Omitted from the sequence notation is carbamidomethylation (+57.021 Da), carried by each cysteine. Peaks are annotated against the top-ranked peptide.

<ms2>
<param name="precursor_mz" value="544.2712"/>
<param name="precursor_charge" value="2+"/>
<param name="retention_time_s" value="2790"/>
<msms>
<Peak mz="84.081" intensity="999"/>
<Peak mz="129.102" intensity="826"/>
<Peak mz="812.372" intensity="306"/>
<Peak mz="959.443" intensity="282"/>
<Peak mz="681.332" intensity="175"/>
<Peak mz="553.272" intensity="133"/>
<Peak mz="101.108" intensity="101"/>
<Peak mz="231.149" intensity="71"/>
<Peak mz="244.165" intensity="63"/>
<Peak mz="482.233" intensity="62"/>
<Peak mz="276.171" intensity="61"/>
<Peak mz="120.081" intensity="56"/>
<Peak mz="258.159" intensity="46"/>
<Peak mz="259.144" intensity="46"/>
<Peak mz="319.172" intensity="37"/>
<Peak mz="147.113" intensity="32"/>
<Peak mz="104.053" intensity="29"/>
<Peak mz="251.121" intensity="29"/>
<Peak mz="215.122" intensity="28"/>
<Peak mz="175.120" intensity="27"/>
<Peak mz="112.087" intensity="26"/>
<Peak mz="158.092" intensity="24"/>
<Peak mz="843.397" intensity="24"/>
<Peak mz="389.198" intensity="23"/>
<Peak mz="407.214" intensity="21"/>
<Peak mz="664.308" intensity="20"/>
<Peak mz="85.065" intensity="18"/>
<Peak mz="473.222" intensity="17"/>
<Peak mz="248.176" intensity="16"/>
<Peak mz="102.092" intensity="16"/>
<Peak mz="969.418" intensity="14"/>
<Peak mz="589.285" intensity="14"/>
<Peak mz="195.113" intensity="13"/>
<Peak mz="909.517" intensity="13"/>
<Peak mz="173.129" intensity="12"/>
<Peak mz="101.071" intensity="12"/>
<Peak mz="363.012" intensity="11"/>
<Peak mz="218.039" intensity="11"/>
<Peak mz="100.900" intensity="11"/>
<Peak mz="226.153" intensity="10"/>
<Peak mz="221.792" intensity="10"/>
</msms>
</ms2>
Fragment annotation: 175.120 = y1; 319.172 = y3; 482.233 = y4; 553.272 = y5; 681.332 = y6; 812.372 = y7; 959.443 = y8; 276.171 = b2; 407.214 = b3; 158.092 = y1-NH3; 664.308 = y6-NH3; 258.159 = b2-H2O; 259.144 = b2-NH3; 389.198 = b3-H2O; 589.285 = b5-NH3; 101.108 = a1; 248.176 = a2; 84.081 = imm. K-NH3; 101.071 = imm. Q; 104.053 = imm. M; 112.087 = imm. R-NH3; 120.081 = imm. F
Leading candidate: KFMQAYSGR
Posterior probability: 99%
Modified residues: none | Elemental formula: C48H74N14O13S | Calculated mass: 1086.5280 Da | Precursor error: -0.2 ppm | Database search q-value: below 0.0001 | Source protein: Uncharacterized protein (LtaPh_0700700, A0A640K9E5) | Observed mass: 1086.528 Da | Order taken from the database: S7-G8

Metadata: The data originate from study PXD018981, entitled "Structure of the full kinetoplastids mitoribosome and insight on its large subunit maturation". Organisms in this study: Leishmania tarentolae and Trypanosoma cruzi cruzi. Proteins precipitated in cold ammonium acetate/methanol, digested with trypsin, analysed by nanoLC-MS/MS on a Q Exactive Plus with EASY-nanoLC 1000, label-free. The proteins were cleaved with trypsin.